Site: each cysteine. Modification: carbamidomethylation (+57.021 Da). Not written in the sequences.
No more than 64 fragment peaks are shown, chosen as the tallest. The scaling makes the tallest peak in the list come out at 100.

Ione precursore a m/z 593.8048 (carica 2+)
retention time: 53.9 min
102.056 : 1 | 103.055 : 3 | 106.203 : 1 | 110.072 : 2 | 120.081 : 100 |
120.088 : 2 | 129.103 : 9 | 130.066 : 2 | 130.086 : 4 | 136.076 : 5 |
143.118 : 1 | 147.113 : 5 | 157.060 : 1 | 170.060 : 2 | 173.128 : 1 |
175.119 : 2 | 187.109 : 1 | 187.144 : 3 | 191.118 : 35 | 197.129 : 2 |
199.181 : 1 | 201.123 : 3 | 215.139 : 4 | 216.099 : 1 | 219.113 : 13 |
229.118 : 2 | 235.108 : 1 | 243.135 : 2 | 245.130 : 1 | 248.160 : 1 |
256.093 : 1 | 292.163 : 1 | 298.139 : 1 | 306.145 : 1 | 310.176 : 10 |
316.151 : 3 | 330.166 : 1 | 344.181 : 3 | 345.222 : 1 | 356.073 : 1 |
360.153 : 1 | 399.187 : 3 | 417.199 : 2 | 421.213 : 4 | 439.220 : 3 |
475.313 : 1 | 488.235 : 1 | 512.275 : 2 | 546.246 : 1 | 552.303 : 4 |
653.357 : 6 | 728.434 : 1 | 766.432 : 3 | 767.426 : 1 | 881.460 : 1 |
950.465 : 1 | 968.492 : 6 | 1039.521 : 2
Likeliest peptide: FASDITLEYK (prob. 99%)
PTMs: none; Elemental formula: C55H83N11O18; Calculated mass: 1185.5918 Da; Bonds covered: 9 of 9; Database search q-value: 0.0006; Precursor neutral mass: 1185.595 Da; Stretches of unproven order: none
Interpreted peaks:
immonium E	102.06
immonium F	120.08
y1-H2O	129.10
y1-NH3	130.09
immonium Y	136.08
y1	147.11
int IT-CO	187.14
a2	191.12
int IT-H2O	197.13
int DI-CO	201.12
int IT	215.14
b2	219.11
int DI	229.12
int LE	243.14
y2-H2O	292.16
int SDI-H2O	298.14
b3	306.15
y2	310.18
int SDI	316.15
int DIT	330.17
int TLE	344.18
int SDIT	417.20
y3-H2O	421.21
y3	439.22
y4	552.30
y5	653.36
y6	766.43
y6 13C	767.43
y7	881.46
y8	968.49
y9	1039.52

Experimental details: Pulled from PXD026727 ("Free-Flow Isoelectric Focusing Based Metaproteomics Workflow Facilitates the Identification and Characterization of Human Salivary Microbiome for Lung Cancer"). The peptides result from digestion with trypsin. Spectra from Q Exactive Plus, fragmentation method HCD.